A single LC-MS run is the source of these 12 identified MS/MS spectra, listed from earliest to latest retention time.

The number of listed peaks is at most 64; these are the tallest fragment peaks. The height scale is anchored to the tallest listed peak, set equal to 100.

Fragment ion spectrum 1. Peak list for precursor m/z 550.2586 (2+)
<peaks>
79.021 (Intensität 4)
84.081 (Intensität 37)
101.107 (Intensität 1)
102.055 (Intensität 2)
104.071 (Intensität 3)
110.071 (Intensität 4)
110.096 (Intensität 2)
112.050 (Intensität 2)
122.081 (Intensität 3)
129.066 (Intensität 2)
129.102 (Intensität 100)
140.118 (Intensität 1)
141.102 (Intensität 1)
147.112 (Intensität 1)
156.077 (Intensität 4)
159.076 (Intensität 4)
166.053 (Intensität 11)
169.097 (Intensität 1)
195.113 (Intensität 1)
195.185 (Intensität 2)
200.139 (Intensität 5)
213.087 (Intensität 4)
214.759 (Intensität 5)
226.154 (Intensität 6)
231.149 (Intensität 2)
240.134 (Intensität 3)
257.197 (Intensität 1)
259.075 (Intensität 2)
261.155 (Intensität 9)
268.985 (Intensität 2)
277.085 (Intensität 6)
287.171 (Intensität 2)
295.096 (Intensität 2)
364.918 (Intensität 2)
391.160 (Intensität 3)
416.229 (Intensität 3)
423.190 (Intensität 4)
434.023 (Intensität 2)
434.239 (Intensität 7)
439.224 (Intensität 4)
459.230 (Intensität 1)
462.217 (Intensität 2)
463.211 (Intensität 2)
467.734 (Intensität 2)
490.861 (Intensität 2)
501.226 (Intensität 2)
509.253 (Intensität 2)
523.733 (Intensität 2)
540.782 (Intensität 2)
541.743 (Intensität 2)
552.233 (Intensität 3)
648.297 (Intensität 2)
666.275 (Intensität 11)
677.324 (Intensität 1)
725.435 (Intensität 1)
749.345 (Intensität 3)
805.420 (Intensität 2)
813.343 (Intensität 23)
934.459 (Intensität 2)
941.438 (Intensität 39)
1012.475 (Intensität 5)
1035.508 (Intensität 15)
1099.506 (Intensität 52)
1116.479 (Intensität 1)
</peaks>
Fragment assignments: immonium K-NH3 84.08; immonium K 101.11; immonium E 102.06; b2 159.08; y1 166.05; y2-H2O 277.09; b3 287.17; y2 295.10; int FNE 391.16; b4-H2O 416.23; y3 423.19; b4 434.24; y7-H2O^2+ 462.22; b8^2+ 467.73; int NEKE 501.23; prec-NH3^2+ 541.74; y4 552.23; y5 666.28; b6 677.32; y6-CH4SO 749.35; b7 805.42; y6 813.34; b8 934.46; y7 941.44; y8 1012.48; prec 1099.51
Ranking:
1. SAKFNEKEM(+15.99) - 99%
Calculated monoisotopic mass: 1098.5016 Da

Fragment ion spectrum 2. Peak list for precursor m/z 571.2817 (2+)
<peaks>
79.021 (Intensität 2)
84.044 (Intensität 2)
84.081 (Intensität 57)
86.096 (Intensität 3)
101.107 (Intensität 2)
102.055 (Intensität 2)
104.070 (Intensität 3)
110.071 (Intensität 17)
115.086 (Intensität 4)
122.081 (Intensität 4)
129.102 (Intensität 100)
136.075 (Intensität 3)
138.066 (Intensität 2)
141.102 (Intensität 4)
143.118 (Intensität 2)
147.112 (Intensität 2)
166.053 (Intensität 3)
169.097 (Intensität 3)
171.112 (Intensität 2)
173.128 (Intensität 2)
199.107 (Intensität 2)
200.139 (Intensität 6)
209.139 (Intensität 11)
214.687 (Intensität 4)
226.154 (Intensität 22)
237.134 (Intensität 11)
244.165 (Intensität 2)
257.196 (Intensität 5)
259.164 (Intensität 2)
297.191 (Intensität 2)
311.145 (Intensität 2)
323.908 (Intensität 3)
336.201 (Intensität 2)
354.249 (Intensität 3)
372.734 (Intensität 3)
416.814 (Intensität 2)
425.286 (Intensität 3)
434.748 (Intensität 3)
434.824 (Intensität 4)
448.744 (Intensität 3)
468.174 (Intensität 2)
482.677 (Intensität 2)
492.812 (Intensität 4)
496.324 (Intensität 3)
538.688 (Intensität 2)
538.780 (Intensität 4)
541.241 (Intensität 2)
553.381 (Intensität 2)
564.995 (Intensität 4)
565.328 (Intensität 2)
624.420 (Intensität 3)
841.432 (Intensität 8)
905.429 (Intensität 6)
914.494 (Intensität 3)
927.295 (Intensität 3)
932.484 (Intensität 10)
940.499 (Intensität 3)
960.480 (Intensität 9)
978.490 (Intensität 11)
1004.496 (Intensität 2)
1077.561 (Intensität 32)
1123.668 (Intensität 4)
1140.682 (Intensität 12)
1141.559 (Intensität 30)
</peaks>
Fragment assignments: immonium H 110.07; immonium Y 136.08; a2 209.14; b2 237.13; b3 336.20; y7-CH4SO 841.43; y7 905.43; a8 932.48; y8-CH4SO 940.50; b8 960.48; y8 1004.50; prec 1141.56
Ranking:
1. HVVRPM(+15.99)SHY - 90%
Calculated monoisotopic mass: 1140.5498 Da

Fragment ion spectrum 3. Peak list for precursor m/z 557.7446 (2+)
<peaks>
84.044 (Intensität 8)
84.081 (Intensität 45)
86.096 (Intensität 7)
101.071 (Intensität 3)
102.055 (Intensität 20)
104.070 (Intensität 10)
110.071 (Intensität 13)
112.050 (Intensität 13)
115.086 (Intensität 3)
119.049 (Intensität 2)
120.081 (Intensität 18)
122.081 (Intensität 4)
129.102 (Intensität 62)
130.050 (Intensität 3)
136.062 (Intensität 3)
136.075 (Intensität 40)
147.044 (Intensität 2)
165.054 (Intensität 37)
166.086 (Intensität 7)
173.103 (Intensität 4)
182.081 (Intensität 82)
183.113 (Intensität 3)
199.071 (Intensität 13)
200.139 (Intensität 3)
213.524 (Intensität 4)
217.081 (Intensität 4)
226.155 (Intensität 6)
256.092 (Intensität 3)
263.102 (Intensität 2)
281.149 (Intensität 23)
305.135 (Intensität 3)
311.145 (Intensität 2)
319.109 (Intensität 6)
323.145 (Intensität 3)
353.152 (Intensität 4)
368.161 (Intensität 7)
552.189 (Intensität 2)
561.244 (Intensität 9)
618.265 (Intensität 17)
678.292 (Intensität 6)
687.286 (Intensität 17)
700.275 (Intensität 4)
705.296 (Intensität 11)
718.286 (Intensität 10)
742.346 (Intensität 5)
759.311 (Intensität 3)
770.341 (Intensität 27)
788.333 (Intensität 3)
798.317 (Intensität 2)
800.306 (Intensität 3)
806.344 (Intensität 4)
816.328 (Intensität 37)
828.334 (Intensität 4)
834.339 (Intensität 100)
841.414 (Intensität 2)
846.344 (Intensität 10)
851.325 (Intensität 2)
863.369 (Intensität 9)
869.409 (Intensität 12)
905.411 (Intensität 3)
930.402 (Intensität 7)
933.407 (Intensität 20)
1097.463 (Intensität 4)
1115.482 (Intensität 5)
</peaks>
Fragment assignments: immonium E-H2O 84.04; immonium Q 101.07; immonium E 102.06; immonium Y 136.08; y1 182.08; int SE-H2O 199.07; int SE 217.08; y2 281.15; b6^2+ 353.15; b4 561.24; b5 618.27; b6-H2O 687.29; b6 705.30; b7-CH4SO 770.34; a7 806.34; b7-H2O 816.33; b7 834.34; b8-CH4SO 869.41; a8 905.41; b8 933.41
Ranking:
1. RM(+15.99)QEGSEVY - 99%
Calculated monoisotopic mass: 1113.4761 Da

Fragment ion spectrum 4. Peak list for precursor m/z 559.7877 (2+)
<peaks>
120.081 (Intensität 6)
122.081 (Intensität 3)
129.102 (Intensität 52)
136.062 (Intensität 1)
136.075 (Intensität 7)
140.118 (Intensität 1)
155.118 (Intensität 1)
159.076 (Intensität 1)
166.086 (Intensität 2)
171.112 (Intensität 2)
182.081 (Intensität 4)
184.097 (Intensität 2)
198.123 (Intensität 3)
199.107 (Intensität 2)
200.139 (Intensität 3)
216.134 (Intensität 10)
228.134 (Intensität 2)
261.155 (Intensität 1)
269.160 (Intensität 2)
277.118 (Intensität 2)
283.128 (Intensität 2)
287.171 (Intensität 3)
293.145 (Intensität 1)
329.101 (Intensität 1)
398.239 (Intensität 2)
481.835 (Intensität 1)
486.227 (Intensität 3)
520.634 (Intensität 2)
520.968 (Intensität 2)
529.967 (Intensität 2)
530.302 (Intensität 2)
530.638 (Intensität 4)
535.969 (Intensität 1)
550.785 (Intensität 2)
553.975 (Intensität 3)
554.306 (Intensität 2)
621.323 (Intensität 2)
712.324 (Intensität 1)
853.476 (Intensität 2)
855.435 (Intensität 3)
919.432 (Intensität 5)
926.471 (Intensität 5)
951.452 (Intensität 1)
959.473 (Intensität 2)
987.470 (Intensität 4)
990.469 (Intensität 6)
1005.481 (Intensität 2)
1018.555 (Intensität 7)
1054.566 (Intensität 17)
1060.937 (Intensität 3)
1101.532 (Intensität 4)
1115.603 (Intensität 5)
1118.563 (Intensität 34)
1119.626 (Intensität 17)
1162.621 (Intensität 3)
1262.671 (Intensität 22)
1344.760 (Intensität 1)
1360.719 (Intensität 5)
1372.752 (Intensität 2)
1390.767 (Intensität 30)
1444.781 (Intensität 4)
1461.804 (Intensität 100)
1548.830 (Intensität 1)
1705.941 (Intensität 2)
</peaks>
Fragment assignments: immonium F 120.08; immonium Y 136.08; b2 200.14; prec-H2O^2+ 550.79; y7-CH4SO 855.44; y7 919.43; y8-CH4SO 926.47; a8 959.47; b8 987.47; y8 990.47; prec 1118.56
Ranking:
1. KAFSRM(+15.99)SYL - 90%
Calculated monoisotopic mass: 1117.5590 Da

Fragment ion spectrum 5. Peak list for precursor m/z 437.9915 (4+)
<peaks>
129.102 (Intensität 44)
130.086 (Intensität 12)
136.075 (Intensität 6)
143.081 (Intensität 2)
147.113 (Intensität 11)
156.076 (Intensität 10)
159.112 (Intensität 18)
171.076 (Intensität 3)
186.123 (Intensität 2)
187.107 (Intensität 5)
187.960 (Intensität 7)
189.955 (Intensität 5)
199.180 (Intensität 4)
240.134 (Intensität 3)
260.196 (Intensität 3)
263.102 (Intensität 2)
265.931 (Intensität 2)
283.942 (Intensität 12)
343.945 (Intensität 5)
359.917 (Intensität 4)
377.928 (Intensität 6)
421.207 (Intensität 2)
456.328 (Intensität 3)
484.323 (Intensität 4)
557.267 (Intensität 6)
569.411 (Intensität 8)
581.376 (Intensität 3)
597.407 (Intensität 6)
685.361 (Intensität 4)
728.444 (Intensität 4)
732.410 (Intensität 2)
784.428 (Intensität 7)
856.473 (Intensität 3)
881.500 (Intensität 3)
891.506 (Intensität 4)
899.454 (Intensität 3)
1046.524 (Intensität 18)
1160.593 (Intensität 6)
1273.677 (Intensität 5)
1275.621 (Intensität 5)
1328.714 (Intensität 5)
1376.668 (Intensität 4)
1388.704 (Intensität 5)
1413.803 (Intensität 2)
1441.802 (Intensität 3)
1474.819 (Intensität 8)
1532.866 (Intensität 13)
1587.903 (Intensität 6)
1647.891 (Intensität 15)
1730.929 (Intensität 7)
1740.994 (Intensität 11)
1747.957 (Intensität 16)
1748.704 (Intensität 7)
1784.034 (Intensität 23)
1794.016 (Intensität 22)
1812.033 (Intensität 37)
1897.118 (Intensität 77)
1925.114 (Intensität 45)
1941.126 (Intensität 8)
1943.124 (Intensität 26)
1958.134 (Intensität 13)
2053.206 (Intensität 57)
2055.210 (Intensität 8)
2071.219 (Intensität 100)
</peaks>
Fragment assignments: y1-H2O 129.10; y1-NH3 130.09; immonium Y 136.08; y1 147.11; y2 260.20; b8-NH3^2+ 421.21; y5 581.38; y6 728.44; y7 891.51; b12 1376.67; y13 1532.87; y14 1647.89
Ranking:
1. TDNRVSGKYFAHIIK - 90%
Calculated monoisotopic mass: 1747.9370 Da

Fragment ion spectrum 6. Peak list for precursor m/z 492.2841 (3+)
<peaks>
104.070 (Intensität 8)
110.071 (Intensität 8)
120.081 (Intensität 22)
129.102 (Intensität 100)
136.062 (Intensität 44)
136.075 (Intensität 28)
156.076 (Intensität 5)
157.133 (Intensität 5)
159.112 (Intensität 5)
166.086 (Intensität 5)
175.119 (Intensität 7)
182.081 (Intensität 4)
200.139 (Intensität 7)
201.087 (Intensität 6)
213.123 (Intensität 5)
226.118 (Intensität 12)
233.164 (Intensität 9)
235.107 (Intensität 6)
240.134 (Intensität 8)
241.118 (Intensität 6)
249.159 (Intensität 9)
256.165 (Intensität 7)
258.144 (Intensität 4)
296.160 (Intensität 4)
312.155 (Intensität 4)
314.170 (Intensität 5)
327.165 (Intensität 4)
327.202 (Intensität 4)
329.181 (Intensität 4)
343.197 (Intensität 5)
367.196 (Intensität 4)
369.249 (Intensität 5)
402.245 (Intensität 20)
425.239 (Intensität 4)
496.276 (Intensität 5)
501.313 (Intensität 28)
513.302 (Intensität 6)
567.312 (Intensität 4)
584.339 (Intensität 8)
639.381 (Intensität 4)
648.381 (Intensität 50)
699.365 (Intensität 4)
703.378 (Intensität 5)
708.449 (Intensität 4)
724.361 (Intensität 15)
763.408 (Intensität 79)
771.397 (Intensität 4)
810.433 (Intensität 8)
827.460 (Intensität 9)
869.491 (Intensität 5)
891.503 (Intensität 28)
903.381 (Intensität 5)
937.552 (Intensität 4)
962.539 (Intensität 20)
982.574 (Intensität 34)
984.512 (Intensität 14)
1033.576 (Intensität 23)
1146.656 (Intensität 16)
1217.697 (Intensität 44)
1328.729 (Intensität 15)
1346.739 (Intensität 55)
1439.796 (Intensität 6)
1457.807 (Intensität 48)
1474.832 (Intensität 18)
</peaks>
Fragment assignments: immonium F 120.08; y1 175.12; int AK 200.14; int EA 201.09; b4-NH3^2+ 213.12; b2-H2O 240.13; b2-NH3 241.12; int ALA 256.17; b2 258.14; int EAL-H2O 296.16; b3-NH3 312.16; int EAL 314.17; int VNL 327.20; b3 329.18; y3 402.25; b4-NH3 425.24; b5-NH3 496.28; y4 501.31; b5 513.30; b6-NH3 567.31; b6 584.34; y5 648.38; y6 763.41; b8-NH3 810.43; b8 827.46; y7 891.50; y8 962.54; y9 1033.58; y10 1146.66; y11 1217.70; y12-H2O 1328.73; y12 1346.74; prec 1474.83
Ranking:
1. KEALAAKDFVNLR - 99%
Calculated monoisotopic mass: 1473.8304 Da

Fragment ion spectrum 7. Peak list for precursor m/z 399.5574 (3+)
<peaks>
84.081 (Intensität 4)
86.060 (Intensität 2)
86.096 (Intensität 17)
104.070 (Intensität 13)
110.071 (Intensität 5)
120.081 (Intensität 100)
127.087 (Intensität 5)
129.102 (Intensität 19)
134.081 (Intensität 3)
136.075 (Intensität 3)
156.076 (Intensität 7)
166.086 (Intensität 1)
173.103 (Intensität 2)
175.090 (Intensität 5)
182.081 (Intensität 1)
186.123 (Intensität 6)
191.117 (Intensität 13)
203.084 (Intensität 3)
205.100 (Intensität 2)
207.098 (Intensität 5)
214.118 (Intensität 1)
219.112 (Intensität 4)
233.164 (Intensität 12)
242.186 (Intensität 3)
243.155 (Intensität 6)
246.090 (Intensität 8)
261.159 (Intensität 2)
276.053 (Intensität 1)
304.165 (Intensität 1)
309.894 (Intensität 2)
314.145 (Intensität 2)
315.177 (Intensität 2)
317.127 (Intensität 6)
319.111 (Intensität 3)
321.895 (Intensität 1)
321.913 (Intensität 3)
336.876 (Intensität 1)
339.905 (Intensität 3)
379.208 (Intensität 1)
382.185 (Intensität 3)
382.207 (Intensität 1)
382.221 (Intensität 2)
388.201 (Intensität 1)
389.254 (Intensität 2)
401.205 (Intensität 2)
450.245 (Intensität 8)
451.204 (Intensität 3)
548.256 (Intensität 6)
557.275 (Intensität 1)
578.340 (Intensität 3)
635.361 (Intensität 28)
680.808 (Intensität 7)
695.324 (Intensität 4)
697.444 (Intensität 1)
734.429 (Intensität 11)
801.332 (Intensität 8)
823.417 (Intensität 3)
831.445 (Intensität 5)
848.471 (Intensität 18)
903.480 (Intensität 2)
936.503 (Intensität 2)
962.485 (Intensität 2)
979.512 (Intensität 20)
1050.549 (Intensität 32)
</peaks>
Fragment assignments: immonium K-NH3 84.08; immonium L/I 86.10; immonium H 110.07; immonium F 120.08; y1 156.08; a2 233.16; b2 261.16; y3 314.15; int FPH 382.19; int LKF 389.25; y4 451.20; y5 548.26; y6 695.32; y7 823.42; y8 936.50
Ranking:
1. FILKFPHSAH - 99%
Calculated monoisotopic mass: 1195.6502 Da

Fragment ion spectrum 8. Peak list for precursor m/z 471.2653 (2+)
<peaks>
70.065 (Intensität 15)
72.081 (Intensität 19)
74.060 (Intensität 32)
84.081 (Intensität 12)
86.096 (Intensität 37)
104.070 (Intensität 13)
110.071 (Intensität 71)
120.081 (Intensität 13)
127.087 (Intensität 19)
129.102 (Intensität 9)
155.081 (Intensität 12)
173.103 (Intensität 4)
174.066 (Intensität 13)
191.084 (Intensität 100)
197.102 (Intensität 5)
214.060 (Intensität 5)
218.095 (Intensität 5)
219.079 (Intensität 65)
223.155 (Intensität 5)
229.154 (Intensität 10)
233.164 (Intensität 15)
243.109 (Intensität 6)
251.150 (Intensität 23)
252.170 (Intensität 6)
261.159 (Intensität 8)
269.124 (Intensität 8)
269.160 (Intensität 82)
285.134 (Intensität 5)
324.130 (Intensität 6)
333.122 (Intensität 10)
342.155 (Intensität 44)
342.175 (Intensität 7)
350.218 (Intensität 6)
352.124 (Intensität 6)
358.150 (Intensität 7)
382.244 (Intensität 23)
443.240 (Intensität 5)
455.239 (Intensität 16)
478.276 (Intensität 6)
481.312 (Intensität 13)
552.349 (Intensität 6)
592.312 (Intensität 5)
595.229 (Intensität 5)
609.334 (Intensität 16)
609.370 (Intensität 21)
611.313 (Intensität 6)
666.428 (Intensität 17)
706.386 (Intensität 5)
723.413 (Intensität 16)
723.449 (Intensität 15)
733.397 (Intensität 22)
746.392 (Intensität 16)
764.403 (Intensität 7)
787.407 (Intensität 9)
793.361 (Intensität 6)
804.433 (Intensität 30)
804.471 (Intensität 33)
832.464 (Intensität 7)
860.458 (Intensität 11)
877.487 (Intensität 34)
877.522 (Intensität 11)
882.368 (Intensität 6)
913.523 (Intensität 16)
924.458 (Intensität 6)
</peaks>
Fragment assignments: immonium P 70.07; immonium L/I 86.10; b2-CH4SO 155.08; a2 191.08; b2 219.08; y2 229.15; y5-NH3 552.35; y6 666.43; y7 723.45
Ranking:
1. M(+15.99)AGPLRAPL - 90%
Calculated monoisotopic mass: 940.5164 Da
Another precursor seems to contribute: M(+15.99)ANGAVIHL, 2+, precursor 471.25. Ions: y2 269.16; b3 333.12; y3 382.24; y4 481.31; y6 609.37; y7 723.41

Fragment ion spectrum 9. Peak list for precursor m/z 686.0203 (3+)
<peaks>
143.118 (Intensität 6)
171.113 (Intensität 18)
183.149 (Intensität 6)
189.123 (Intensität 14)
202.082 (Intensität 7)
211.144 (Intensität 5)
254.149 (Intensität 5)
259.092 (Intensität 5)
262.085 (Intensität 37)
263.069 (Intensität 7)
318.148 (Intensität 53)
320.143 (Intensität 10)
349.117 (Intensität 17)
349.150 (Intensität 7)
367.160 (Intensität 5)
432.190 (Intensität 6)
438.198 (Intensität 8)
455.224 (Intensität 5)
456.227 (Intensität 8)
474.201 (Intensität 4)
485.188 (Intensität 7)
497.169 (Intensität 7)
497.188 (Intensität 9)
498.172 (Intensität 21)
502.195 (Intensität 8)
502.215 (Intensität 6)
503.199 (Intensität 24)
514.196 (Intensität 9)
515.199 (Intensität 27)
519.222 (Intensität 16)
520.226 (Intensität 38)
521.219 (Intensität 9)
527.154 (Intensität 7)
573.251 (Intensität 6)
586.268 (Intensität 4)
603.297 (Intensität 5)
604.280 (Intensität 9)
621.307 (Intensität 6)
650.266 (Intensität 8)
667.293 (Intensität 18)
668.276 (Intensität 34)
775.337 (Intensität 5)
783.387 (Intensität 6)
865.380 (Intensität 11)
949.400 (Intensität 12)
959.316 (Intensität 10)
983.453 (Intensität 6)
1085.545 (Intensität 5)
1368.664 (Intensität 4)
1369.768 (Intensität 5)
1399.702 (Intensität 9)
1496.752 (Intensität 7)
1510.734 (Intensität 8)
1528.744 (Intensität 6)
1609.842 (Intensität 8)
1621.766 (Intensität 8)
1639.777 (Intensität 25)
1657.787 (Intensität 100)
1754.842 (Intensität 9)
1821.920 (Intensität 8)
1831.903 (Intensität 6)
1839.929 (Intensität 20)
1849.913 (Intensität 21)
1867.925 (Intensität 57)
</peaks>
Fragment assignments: y2-H2O 171.11; y2 189.12; int GSG 202.08; b2 259.09; int EEEP 485.19; b11 1085.55; b14 1399.70; b15-H2O 1510.73; b15 1528.74; b16-H2O 1639.78; b16 1657.79; b17 1754.84; a18 1839.93; b18-H2O 1849.91; b18 1867.93
Ranking:
1. EELKSGSGPSLKGEEEPLVA - 90%
Calculated monoisotopic mass: 2055.0372 Da

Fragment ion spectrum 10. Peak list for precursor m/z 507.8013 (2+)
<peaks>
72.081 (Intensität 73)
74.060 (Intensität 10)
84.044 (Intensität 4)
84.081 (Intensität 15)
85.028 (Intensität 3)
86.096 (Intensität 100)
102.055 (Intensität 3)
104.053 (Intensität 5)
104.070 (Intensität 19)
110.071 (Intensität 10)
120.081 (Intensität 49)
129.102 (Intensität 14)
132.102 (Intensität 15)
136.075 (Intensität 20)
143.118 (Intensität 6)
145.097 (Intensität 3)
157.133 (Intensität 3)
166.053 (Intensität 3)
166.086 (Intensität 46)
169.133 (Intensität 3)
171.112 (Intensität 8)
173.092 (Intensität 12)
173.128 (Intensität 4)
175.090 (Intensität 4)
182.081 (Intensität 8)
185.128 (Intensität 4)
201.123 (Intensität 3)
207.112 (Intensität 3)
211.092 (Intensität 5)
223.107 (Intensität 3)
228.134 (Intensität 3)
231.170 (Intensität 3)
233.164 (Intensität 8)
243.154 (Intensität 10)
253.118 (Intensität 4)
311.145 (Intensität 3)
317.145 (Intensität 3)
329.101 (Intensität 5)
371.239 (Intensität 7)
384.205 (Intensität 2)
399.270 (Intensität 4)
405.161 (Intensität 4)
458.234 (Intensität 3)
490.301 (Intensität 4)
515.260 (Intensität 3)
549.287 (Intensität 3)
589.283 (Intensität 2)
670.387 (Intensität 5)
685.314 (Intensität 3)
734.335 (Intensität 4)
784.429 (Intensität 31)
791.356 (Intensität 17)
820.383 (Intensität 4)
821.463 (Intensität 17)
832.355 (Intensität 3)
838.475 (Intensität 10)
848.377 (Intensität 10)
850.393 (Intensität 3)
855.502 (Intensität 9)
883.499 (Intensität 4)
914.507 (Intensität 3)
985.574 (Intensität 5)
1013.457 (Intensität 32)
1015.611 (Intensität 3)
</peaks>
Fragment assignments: immonium V 72.08; immonium T 74.06; immonium E-H2O 84.04; immonium L/I 86.10; immonium E 102.06; y1 132.10; a2 173.13; b2 201.12; y2 231.17; b7-NH3^2+ 384.21; b6 670.39; b7 784.43; a8 855.50; b8 883.50
Ranking:
1. VTRALENVL - 85%
Calculated monoisotopic mass: 1013.5869 Da

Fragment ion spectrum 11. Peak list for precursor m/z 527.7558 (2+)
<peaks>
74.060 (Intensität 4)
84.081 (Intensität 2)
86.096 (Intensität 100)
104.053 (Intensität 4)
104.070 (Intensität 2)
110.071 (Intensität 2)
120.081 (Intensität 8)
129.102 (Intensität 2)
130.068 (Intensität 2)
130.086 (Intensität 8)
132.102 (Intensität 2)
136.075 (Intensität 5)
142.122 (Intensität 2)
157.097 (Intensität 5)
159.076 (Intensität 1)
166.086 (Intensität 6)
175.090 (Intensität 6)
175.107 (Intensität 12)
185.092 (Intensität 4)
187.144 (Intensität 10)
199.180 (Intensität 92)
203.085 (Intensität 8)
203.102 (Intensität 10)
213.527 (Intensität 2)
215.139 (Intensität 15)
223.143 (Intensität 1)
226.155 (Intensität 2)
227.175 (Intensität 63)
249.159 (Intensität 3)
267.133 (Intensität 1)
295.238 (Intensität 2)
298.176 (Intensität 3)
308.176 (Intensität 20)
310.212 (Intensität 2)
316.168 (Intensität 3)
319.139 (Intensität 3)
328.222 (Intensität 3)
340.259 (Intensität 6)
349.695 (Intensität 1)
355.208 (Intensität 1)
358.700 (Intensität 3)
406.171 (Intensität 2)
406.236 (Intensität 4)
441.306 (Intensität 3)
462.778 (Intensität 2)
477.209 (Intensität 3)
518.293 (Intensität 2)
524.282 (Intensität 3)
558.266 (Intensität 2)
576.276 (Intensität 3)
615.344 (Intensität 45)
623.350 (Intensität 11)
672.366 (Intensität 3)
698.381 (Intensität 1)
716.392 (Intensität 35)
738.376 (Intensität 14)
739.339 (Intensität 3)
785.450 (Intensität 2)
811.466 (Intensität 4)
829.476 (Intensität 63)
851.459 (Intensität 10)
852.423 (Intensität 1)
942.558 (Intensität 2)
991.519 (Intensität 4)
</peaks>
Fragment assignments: immonium L/I 86.10; immonium M 104.05; immonium H 110.07; immonium Y 136.08; a2 175.09; b2 203.09; b3 316.17; y2 319.14; y3 406.17; y4 477.21; y5-H2O 558.27; y5 576.28; y6 739.34; y7 852.42
Ranking:
1. MALYVASHY - 99%
Calculated monoisotopic mass: 1053.4954 Da
Another precursor seems to contribute: TTIDVRTTF, 2+, precursor 527.28. Ions: y1 166.09; b2 203.10; y2 267.13; y4 524.28; y5 623.35; y6 738.38; y7 851.46

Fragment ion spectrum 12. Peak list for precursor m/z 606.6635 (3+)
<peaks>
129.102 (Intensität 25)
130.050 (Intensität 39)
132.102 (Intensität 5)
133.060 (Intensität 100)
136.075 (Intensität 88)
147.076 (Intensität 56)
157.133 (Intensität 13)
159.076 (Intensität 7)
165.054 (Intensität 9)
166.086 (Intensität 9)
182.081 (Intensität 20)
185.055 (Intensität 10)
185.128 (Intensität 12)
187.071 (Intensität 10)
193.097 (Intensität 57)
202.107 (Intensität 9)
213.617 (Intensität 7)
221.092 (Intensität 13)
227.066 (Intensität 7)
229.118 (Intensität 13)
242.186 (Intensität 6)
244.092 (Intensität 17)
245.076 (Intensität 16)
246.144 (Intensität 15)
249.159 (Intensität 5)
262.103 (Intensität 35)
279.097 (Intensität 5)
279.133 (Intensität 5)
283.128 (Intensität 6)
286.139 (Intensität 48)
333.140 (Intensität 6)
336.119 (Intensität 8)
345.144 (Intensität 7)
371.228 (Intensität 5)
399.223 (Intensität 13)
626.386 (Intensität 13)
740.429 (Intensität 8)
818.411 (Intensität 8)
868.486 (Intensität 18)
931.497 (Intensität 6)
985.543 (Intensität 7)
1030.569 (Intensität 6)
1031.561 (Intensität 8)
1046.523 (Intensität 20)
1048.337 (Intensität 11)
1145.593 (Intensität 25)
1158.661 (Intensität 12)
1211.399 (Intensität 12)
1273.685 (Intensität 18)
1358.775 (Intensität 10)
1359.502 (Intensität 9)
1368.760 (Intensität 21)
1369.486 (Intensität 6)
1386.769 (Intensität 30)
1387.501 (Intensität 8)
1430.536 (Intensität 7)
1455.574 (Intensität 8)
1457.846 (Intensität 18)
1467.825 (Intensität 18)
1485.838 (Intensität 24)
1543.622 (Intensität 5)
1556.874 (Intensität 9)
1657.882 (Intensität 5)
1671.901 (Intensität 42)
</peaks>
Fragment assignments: y1-NH3 130.05; y1 147.08; a2 159.08; b2 187.07; y2-H2O 244.09; y2-NH3 245.08; y2 262.10; b3 286.14; y3 333.14; a4 371.23; b4 399.22; b6 626.39; y9-NH3 1046.52; a12 1358.78; b12-H2O 1368.76; b12 1386.77; a13 1457.85; b13-H2O 1467.83; b13 1485.84; b14 1556.87; b15 1671.90
Ranking:
1. ADVLKVEVFRQTVADQ - 99%
Calculated monoisotopic mass: 1816.9683 Da

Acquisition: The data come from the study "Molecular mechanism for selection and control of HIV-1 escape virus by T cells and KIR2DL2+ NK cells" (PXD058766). The study covers Homo sapiens and Human immunodeficiency virus 1. Conditions of this sample: strain: CD4.221-C*12:02; material: B lymphoblastoid cells; treatment: HIV-1 NL4-3 infection; genotype: virus wild type; time: 3 days post infection; extract: HLA class I peptides (W6/32 immunoprecipitation); fraction: odd fraction pool. Proteolytic digestion was not part of the sample preparation. The measurements were made on Q Exactive HF.